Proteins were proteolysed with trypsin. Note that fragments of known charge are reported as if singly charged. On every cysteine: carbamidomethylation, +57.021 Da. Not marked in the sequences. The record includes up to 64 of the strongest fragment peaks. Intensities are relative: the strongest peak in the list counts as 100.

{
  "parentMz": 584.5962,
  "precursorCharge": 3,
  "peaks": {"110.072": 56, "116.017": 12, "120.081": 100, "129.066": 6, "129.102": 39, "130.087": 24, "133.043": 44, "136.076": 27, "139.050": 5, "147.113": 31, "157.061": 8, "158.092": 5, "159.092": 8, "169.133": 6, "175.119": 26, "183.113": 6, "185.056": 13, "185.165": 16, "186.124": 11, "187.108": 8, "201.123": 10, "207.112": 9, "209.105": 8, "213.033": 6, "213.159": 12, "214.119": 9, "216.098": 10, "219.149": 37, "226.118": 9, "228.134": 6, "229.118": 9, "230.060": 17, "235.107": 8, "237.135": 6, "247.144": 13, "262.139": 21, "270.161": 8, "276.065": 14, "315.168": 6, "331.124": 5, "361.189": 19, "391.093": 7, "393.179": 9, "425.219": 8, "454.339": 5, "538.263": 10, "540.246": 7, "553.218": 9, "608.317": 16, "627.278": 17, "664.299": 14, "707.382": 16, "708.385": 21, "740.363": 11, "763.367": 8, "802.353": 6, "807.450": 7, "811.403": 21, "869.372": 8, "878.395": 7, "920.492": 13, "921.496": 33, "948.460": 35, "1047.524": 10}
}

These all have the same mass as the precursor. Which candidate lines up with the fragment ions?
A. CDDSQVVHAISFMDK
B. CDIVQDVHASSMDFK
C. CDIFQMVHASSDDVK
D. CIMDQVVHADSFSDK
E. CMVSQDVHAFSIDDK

(A)
Matched b and y ions: 11 for A, 5 for B, 2 for C, 2 for D and 2 for E.

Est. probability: 99%
Peak annotations:
ion	m/z
imm. H	110.072
imm. F	120.081
y1-H2O	129.102
y1-NH3	130.087
a1	133.043
y1	147.113
internal IS-H2O	183.113
internal IS	201.123
internal SF-CO	207.112
internal HA	209.105
internal SQ	216.098
internal QV	228.134
internal SF	235.107
internal VH	237.135
y2	262.139
b2	276.065
internal SQV	315.168
internal DSQ	331.124
b3	391.093
y3	393.179
y4	540.246
y5	627.278
y6	740.363
y7	811.403
y8	948.460
y9	1047.524